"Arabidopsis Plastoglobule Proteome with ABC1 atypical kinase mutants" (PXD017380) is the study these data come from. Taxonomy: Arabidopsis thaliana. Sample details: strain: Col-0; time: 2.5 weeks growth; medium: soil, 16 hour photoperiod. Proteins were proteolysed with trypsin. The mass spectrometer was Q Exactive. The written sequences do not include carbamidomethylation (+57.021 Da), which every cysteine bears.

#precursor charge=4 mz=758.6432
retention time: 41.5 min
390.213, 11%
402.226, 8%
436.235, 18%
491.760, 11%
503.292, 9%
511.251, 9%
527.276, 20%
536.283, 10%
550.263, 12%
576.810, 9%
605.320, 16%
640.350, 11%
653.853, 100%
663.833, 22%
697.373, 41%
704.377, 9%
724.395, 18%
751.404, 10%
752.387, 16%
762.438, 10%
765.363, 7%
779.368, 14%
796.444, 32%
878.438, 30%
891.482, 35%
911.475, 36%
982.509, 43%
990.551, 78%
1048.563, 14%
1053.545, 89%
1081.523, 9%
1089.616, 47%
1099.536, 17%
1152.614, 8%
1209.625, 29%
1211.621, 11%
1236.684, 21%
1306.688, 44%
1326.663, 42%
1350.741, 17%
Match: unknown
Neutral mass: 3030.544 Da